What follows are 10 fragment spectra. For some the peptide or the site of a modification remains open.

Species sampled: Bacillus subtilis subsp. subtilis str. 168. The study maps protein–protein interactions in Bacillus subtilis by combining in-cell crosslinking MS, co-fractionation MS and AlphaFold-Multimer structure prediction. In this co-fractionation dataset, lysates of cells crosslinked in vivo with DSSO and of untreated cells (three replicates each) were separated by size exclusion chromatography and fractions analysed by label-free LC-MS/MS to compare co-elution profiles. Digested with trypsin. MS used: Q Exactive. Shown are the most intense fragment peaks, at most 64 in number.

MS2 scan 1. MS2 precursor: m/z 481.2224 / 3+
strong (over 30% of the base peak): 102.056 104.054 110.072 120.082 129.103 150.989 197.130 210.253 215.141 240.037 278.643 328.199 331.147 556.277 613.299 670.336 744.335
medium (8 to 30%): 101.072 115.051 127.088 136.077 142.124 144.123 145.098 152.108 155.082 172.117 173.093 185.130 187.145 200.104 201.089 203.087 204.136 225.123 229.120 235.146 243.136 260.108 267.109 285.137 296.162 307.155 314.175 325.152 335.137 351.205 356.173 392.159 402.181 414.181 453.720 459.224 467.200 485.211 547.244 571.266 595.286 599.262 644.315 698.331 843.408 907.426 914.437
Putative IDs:
  GGEFHAVMGPN[-17.0265]GTGK [0.70]
Precursor neutral mass: 1440.645 Da
What each peak is: [(102.056, "imm(E)"), (104.054, "imm(M)"), (110.072, "imm(H)"), (115.051, "b2"), (120.082, "imm(F)"), (129.103, "y1-H2O"), (173.093, "y4-NH3++"), (204.136, "y2"), (278.643, "y6++"), (307.155, "y7++"), (356.173, "FHA internal"), (414.181, "EFH internal"), (459.224, "y5"), (556.277, "y6"), (571.266, "a6"), (595.286, "y7-H2O"), (599.262, "b6"), (613.299, "y7"), (670.336, "a7"), (698.331, "b7"), (744.335, "y8"), (843.408, "y9")]

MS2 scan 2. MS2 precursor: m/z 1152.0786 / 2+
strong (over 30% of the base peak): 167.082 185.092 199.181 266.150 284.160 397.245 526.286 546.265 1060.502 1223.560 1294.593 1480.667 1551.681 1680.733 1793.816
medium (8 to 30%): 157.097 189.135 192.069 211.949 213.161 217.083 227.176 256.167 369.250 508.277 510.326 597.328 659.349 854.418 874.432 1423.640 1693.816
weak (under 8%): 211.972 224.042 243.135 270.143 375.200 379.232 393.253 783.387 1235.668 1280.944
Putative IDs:
  LIPSVLEAGEAYGETNIGNGE[+14.0157]R [0.45]
  LIPSVLEAGEAYGETNIGNGER[+14.0157] [0.45]
These differ only in where the modification sits.
Organism: Bacillus subtilis
Precursor neutral mass: 2302.143 Da
What each peak is, assuming the first: [(157.097, "PS-CO internal"), (167.082, "PS-H2O internal"), (185.092, "PS internal"), (199.181, "a2"), (227.176, "b2"), (243.135, "LE internal"), (266.150, "PSV-H2O internal"), (284.160, "PSV internal"), (375.200, "y3"), (393.253, "b4-H2O"), (397.245, "IPSV internal"), (510.326, "b5"), (526.286, "PSVLE internal"), (546.265, "y5"), (659.349, "y6"), (874.432, "y8"), (1060.502, "y10"), (1223.560, "y11"), (1294.593, "y12"), (1423.640, "y13"), (1480.667, "y14"), (1551.681, "y15"), (1680.733, "y16"), (1793.816, "y17")]

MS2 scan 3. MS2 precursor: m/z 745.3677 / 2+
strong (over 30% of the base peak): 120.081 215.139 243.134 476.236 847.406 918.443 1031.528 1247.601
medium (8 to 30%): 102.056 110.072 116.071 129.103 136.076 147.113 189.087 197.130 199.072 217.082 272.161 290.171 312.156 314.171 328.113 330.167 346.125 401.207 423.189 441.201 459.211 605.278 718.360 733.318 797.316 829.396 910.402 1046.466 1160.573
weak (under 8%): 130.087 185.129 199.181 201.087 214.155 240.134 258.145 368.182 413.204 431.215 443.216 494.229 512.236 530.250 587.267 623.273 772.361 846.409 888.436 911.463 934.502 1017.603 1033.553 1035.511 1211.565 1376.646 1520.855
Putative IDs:
  IESEIAELEGEE[+14.0157]K [0.90]
Intensity explained: 76%
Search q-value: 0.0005
Organism: Bacillus subtilis
Precursor neutral mass: 1488.721 Da
Residues the ladder does not order: G10-E11
What each peak is: [(102.056, "imm(E)"), (129.103, "y1-H2O"), (130.087, "y1-NH3"), (147.113, "y1"), (185.129, "IA internal"), (189.087, "ES-CO internal"), (199.072, "ES-H2O internal"), (201.087, "AE internal"), (215.139, "a2"), (217.082, "ES internal"), (243.134, "b2"), (272.161, "y2-H2O"), (290.171, "y2"), (312.156, "b3-H2O"), (314.171, "EIA internal"), (328.113, "ESE-H2O internal"), (330.167, "b3"), (346.125, "ESE internal"), (401.207, "y3-H2O"), (431.215, "a4"), (441.201, "b4-H2O"), (443.216, "EIAE internal"), (459.211, "b4"), (476.236, "y4"), (587.267, "y5-H2O"), (605.278, "y5"), (718.360, "y6"), (829.396, "y7-H2O"), (847.406, "y7"), (918.443, "y8"), (1031.528, "y9"), (1160.573, "y10"), (1247.601, "y11"), (1376.646, "y12")]

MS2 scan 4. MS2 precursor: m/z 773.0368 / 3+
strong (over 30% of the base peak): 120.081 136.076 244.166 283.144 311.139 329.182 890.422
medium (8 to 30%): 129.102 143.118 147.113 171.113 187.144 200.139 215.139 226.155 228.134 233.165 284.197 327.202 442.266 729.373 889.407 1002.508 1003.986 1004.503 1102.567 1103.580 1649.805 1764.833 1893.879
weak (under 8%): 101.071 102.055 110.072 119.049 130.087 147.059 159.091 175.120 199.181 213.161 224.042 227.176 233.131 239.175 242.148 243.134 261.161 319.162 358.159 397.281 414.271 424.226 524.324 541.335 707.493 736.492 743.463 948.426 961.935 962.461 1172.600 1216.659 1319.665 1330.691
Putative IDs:
  YFLEDGSWFC[+71.0371]LRPSGTE[+14.0157]PK [0.35]
Precursor neutral mass: 2316.089 Da
What each peak is: [(102.055, "imm(E)"), (120.081, "imm(F)"), (129.102, "y1-H2O"), (130.087, "y1-NH3"), (136.076, "imm(Y)"), (147.113, "y1"), (159.091, "imm(W)"), (215.139, "LE-CO internal"), (226.155, "y2-H2O"), (233.165, "FL-CO internal"), (243.134, "LE internal"), (244.166, "y2"), (261.161, "FL internal"), (283.144, "a2"), (311.139, "b2"), (358.159, "LED internal"), (424.226, "b3"), (729.373, "y7"), (1003.986, "y17++"), (1172.600, "y10"), (1319.665, "y11"), (1649.805, "y14"), (1764.833, "y15"), (1893.879, "y16")]

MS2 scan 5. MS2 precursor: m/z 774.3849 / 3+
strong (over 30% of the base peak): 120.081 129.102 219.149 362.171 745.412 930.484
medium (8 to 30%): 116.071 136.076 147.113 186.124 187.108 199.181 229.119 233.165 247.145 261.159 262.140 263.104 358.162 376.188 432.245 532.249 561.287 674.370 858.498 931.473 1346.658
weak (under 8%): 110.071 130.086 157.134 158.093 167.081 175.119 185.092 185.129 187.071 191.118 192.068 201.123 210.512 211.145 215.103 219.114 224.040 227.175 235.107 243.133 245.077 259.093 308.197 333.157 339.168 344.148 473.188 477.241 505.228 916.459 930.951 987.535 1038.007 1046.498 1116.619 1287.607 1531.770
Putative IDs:
  VFDVEEAGKTDE[+14.0157]EIALEGIDK [0.55]
  VFDVEEAGKTD[+14.0157]EEIALEGIDK [0.25]
These differ only in where the modification sits.
Precursor neutral mass: 2320.133 Da
What each peak is, assuming the first: [(120.081, "imm(F)"), (129.102, "y1-H2O"), (130.086, "y1-NH3"), (147.113, "y1"), (157.134, "IA-CO internal"), (185.129, "IA internal"), (186.124, "GK internal"), (187.071, "EG internal"), (187.108, "DV-CO internal"), (201.123, "VE-CO internal"), (215.103, "DV internal"), (219.149, "a2"), (229.119, "VE internal"), (235.107, "FD-CO internal"), (243.133, "EI internal"), (247.145, "b2"), (259.093, "EE internal"), (262.140, "y2"), (263.104, "FD internal"), (344.148, "DVE internal"), (358.162, "VEE internal"), (362.171, "b3"), (432.245, "y4"), (473.188, "DVEE internal"), (561.287, "y5"), (674.370, "y6"), (745.412, "y7"), (858.498, "y8"), (930.951, "y17++"), (987.535, "y9"), (1038.007, "y19++"), (1346.658, "y12"), (1531.770, "y14")]

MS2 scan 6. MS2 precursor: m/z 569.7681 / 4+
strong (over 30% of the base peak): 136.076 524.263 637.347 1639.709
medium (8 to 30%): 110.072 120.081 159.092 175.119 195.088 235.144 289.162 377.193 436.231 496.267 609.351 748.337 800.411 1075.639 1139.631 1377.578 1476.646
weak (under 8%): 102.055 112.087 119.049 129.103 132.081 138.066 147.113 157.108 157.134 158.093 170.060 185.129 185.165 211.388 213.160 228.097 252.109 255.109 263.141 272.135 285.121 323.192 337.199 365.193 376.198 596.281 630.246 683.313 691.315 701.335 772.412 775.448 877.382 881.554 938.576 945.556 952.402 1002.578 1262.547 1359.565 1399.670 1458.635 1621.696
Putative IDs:
  RYGFIYVDRDNEGN[-17.0265]GTFNR [0.70]
Precursor neutral mass: 2275.043 Da
What each peak is: [(102.055, "imm(E)"), (112.087, "imm(R-NH3)"), (120.081, "imm(F)"), (136.076, "imm(Y)"), (157.108, "y1-H2O"), (158.093, "y1-NH3"), (175.119, "y1"), (235.144, "YV-CO internal"), (263.141, "YV internal"), (272.135, "y2-NH3"), (289.162, "y2"), (377.193, "b3"), (436.231, "y3"), (496.267, "a4"), (524.263, "b4"), (609.351, "a5"), (637.347, "b5"), (691.315, "y6"), (748.337, "y7"), (772.412, "a6"), (800.411, "b6"), (877.382, "y8"), (1262.547, "y11"), (1359.565, "y12-H2O"), (1377.578, "y12"), (1399.670, "b11"), (1458.635, "y13-H2O"), (1476.646, "y13"), (1621.696, "y14-H2O"), (1639.709, "y14")]

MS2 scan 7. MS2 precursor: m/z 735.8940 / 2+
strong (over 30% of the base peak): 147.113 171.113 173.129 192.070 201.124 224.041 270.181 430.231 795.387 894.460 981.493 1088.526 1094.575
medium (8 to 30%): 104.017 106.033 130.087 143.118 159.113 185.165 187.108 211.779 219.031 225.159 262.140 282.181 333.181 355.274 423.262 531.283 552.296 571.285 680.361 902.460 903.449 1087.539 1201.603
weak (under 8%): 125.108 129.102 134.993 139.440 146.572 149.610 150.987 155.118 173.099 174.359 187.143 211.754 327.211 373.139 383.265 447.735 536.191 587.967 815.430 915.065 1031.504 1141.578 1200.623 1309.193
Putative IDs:
  VAVIGQ[+0.9840]SGNLTPADK [0.98]
Intensity explained: 31%
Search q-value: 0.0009
Organism: Bacillus subtilis
Precursor neutral mass: 1469.773 Da
Residues the ladder does not order: V1-A2, G8-L10
What each peak is: [(129.102, "y1-H2O"), (130.087, "y1-NH3"), (143.118, "a2"), (147.113, "y1"), (171.113, "b2"), (262.140, "y2"), (270.181, "b3"), (333.181, "y3"), (355.274, "a4"), (383.265, "b4"), (430.231, "y4"), (531.283, "y5"), (815.430, "y8"), (902.460, "y9"), (1031.504, "y10"), (1088.526, "y11"), (1201.603, "y12")]

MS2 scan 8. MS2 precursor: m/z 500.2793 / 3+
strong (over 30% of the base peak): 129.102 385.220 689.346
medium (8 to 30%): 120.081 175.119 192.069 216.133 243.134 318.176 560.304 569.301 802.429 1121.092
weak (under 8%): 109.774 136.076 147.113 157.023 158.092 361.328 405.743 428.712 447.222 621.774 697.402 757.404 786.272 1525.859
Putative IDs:
  RIDPSKLELEE[+14.0157]R [0.85]
  RIDPSKLELE[+14.0157]ER [0.05]
These differ only in where the modification sits.
Intensity explained: 53%
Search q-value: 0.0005
Organism: Bacillus subtilis
Precursor neutral mass: 1497.816 Da
Residues the ladder does not order: R1-D3, P4-S5
What each peak is, assuming the first: [(158.092, "y1-NH3"), (175.119, "y1"), (216.133, "SK internal"), (243.134, "LE internal"), (318.176, "y2"), (385.220, "b3"), (405.743, "b7++"), (447.222, "y3"), (560.304, "y4"), (569.301, "b5"), (689.346, "y5"), (697.402, "b6"), (802.429, "y6")]

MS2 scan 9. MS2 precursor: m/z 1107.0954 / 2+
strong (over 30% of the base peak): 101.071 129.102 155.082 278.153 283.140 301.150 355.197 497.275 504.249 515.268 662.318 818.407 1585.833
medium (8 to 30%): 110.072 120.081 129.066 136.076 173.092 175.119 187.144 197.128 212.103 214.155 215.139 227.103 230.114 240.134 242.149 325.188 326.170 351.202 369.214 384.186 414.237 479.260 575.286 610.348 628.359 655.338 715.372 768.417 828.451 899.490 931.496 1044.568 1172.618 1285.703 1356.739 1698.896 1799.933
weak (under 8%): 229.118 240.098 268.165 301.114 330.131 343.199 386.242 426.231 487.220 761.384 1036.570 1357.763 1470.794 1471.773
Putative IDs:
  ATQITLNN[+0.9840]ALQLIGVSAPEKM [0.55]
  ATQITLN[+0.9840]NALQLIGVSAPEKM [0.40]
These differ only in where the modification sits.
Organism: Bacillus subtilis
Precursor neutral mass: 2212.176 Da
What each peak is, assuming the first: [(101.071, "imm(Q)"), (155.082, "b2-H2O"), (173.092, "b2"), (187.144, "IT-CO internal"), (197.128, "IT-H2O internal"), (212.103, "TQ-H2O internal"), (214.155, "QI-CO internal"), (215.139, "IT internal"), (227.103, "PE internal"), (230.114, "TQ internal"), (242.149, "QI internal"), (278.153, "y2"), (283.140, "b3-H2O"), (301.114, "NN[+0.9840]A internal"), (301.150, "b3"), (325.188, "TQI-H2O internal"), (343.199, "TQI internal"), (355.197, "PEK internal"), (386.242, "a4"), (414.237, "b4"), (487.220, "y4-NH3"), (497.275, "b5-H2O"), (504.249, "y4"), (575.286, "y5"), (610.348, "b6-H2O"), (628.359, "b6"), (662.318, "y6"), (761.384, "y7"), (818.407, "y8"), (931.496, "y9"), (1044.568, "y10"), (1172.618, "y11"), (1285.703, "y12"), (1356.739, "y13"), (1471.773, "y14"), (1585.833, "y15"), (1698.896, "y16"), (1799.933, "y17")]

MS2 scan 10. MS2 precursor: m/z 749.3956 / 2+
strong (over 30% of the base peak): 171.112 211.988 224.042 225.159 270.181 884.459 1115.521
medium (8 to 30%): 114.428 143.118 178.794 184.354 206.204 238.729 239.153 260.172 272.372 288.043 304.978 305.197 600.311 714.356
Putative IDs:
  VAVLGC[+71.0371]AVNGPGE[+14.0157]AR [0.30]
  VAVLGC[+71.0371]AVNGPGEAR[+14.0157] [0.10]
These differ only in where the modification sits.
Precursor neutral mass: 1496.777 Da
What each peak is, assuming the first: [(143.118, "a2"), (171.112, "b2"), (270.181, "b3"), (600.311, "y6"), (714.356, "y7"), (884.459, "y9"), (1115.521, "y11")]